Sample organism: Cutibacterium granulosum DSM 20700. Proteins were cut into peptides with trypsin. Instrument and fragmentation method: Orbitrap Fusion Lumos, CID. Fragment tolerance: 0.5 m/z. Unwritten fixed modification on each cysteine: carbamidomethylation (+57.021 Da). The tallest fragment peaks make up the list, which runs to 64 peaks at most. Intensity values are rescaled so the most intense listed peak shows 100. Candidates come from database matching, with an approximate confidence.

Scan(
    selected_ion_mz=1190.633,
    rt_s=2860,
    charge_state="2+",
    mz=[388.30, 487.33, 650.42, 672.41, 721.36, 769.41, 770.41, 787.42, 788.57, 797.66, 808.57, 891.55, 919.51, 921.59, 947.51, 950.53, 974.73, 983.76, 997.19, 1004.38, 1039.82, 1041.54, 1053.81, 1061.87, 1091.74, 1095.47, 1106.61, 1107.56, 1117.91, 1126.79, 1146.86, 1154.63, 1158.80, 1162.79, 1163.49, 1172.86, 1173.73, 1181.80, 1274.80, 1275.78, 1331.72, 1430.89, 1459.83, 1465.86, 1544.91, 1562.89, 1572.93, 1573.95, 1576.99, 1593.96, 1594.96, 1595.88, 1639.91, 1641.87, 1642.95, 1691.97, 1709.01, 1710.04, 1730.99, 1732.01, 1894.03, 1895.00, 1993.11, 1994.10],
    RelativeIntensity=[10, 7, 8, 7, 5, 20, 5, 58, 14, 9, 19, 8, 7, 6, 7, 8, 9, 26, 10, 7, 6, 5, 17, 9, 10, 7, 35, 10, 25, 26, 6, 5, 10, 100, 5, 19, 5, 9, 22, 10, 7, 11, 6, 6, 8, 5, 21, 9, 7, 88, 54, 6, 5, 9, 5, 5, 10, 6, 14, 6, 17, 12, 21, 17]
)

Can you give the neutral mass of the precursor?
(m/z − 1.00728) × 2 = 2379.251 Da.

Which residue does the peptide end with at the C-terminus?
Residue: lysine (K).

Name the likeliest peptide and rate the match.
VSIDEKDYRPQQISAYVLQK
Confidence: 99%

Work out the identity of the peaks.
388.30: y3, 487.33: y4, 650.42: y5, 672.41: b6, 769.41: b7-H2O, 787.42: b7, 788.57: b7 iso1, 797.66: y13++, 808.57: y7, 921.59: y8, 947.51: b16++, 950.53: b8, 974.73: y16-H2O++, 983.76: y16++, 997.19: b17++, 1053.81: b18++, 1106.61: b9, 1107.56: b9 iso1, 1117.91: b19++, 1181.80: parent-H2O++, 1274.80: y11, 1275.78: y11 iso1, 1331.72: b11, 1430.89: y12, 1459.83: b12, 1544.91: a13, 1572.93: b13, 1573.95: b13 iso1, 1576.99: y13-NH3, 1593.96: y13, 1594.96: y13 iso1, 1641.87: b14-H2O, 1691.97: y14-NH3, 1709.01: y14, 1710.04: y14 iso1, 1730.99: b15, 1732.01: b15 iso1, 1894.03: b16, 1895.00: b16 iso1, 1993.11: b17, 1994.10: b17 iso1

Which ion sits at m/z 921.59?
Assignment for m/z 921.59: y8, i.e. the last 8 residues (ISAYVLQK), charge 1+.

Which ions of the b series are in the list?
b6, b7, b8, b9, b11, b12, b13, b15, b16, b17, b18 and b19.